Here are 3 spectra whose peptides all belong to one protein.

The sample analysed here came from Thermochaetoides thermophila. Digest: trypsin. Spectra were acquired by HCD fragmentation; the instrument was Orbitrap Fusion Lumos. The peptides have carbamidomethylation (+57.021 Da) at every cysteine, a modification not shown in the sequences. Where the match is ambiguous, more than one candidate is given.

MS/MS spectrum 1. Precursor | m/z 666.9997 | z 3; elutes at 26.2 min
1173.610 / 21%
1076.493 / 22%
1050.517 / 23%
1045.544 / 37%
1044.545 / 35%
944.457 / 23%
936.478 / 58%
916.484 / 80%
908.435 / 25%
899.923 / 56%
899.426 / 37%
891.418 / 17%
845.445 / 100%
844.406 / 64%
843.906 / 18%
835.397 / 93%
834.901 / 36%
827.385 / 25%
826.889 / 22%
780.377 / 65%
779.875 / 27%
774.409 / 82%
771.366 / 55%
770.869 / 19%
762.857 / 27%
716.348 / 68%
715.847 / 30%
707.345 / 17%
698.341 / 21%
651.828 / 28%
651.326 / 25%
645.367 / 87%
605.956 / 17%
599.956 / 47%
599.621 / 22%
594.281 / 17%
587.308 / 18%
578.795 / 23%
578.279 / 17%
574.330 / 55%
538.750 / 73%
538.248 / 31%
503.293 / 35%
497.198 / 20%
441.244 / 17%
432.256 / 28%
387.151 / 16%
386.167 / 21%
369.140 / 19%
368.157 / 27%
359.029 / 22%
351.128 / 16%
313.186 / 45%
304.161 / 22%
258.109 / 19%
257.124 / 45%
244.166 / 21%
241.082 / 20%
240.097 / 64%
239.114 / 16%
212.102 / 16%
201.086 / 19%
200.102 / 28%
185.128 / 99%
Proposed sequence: LAQQQEEQQAAEAAAKER (99%)
Marked peaks:
1173.610 / 21% ?
1076.493 / 22% ?
1050.517 / 23% ?
1045.544 / 37% y10 M+1
1044.545 / 35% y10
944.457 / 23% ?
936.478 / 58% ?
916.484 / 80% y9
908.435 / 25% ?
899.923 / 56% y16-NH3 2+ M+1
899.426 / 37% y16-NH3 2+
891.418 / 17% ?
845.445 / 100% y8
844.406 / 64% ?
843.906 / 18% y15 2+
835.397 / 93% y15-NH3 2+
834.901 / 36% y15-H2O 2+
827.385 / 25% b7
826.889 / 22% ?
780.377 / 65% ?
779.875 / 27% y14 2+
774.409 / 82% y7
771.366 / 55% y14-NH3 2+
770.869 / 19% y14-H2O 2+
762.857 / 27% ?
716.348 / 68% ?
715.847 / 30% y13 2+
707.345 / 17% ?
698.341 / 21% b6
651.828 / 28% y12 2+ M+1
651.326 / 25% y12 2+
645.367 / 87% y6
605.956 / 17% ?
599.956 / 47% ?
599.621 / 22% ?
594.281 / 17% ?
587.308 / 18% ?
578.795 / 23% ?
578.279 / 17% ?
574.330 / 55% y5
538.750 / 73% ?
538.248 / 31% ?
503.293 / 35% y4
497.198 / 20% ?
441.244 / 17% b4
432.256 / 28% y3
387.151 / 16% internal QEE
386.167 / 21% internal QQE
369.140 / 19% internal QEE-H2O
368.157 / 27% internal QQE-H2O
359.029 / 22% ?
351.128 / 16% ?
313.186 / 45% b3
304.161 / 22% y2
258.109 / 19% internal QE
257.124 / 45% internal QQ
244.166 / 21% ?
241.082 / 20% ?
240.097 / 64% internal QE-H2O
239.114 / 16% ?
212.102 / 16% ?
201.086 / 19% internal AE
200.102 / 28% internal AQ
185.128 / 99% b2

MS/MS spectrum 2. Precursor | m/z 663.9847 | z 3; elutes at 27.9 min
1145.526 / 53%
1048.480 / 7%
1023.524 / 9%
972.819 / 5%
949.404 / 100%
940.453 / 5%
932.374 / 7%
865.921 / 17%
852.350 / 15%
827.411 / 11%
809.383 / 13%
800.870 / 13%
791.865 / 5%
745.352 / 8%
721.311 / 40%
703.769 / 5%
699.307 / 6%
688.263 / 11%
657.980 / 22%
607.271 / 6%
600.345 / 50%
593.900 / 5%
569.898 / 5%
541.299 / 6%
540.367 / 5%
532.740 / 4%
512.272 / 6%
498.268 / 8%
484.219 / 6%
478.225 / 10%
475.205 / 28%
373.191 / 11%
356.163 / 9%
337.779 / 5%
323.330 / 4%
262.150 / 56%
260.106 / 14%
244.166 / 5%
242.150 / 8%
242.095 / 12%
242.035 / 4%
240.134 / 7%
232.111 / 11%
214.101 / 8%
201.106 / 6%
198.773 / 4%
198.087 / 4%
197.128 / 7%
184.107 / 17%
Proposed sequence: QMIQSEKPVPMNETDSR (99%)
Marked peaks:
1145.526 / 53% y10
1048.480 / 7% y9
1023.524 / 9% b9-H2O
972.819 / 5% ?
949.404 / 100% y8
940.453 / 5% ?
932.374 / 7% y8-NH3
865.921 / 17% y15 2+
852.350 / 15% y7
827.411 / 11% b7-H2O
809.383 / 13% y14 2+
800.870 / 13% y14-NH3 2+
791.865 / 5% ?
745.352 / 8% y13 2+
721.311 / 40% y6
703.769 / 5% ?
699.307 / 6% b6-H2O
688.263 / 11% internal PMNETD
657.980 / 22% p-H2O 3+
607.271 / 6% y5
600.345 / 50% ?
593.900 / 5% ?
569.898 / 5% ?
541.299 / 6% ?
540.367 / 5% ?
532.740 / 4% ?
512.272 / 6% b9-H2O 2+
498.268 / 8% ?
484.219 / 6% b4-NH3
478.225 / 10% y4
475.205 / 28% y8 2+
373.191 / 11% b3
356.163 / 9% b3-NH3
337.779 / 5% ?
323.330 / 4% ?
262.150 / 56% y2
260.106 / 14% b2
244.166 / 5% ?
242.150 / 8% internal IQ
242.095 / 12% b2-H2O
242.035 / 4% ?
240.134 / 7% ?
232.111 / 11% a2
214.101 / 8% ?
201.106 / 6% ?
198.773 / 4% ?
198.087 / 4% ?
197.128 / 7% internal PV
184.107 / 17% ?

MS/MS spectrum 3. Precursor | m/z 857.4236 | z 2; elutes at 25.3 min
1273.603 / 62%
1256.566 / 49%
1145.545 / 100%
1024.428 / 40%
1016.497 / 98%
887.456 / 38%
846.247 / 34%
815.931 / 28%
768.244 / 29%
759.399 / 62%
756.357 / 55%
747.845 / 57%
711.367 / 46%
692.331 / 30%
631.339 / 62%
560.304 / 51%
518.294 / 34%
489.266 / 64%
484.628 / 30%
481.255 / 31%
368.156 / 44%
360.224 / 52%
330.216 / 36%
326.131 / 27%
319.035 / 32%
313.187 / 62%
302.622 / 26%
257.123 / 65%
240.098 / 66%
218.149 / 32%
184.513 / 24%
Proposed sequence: LAQQQEEQQAAEAAAK (99%)
Marked peaks:
1273.603 / 62% y12
1256.566 / 49% y12-NH3
1145.545 / 100% y11
1024.428 / 40% ?
1016.497 / 98% y10
887.456 / 38% y9
846.247 / 34% ?
815.931 / 28% ?
768.244 / 29% ?
759.399 / 62% y8
756.357 / 55% y14-H2O 2+
747.845 / 57% ?
711.367 / 46% ?
692.331 / 30% y13-H2O 2+
631.339 / 62% y7
560.304 / 51% y6
518.294 / 34% ?
489.266 / 64% y5
484.628 / 30% ?
481.255 / 31% ?
368.156 / 44% ?
360.224 / 52% y4
330.216 / 36% ?
326.131 / 27% ?
319.035 / 32% ?
313.187 / 62% b3
302.622 / 26% ?
257.123 / 65% internal QQ
240.098 / 66% ?
218.149 / 32% y2
184.513 / 24% ?

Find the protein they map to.
1-phosphatidylinositol-4-phosphate 5-kinase (CTHT_0016710, G0S2C1, Chaetomium thermophilum).

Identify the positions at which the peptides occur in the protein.
QMIQSEKPVPMNETDSR (636-652), LAQQQEEQQAAEAAAK (749-764), LAQQQEEQQAAEAAAKER (749-766).

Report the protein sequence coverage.
4% (35 of 956 residues).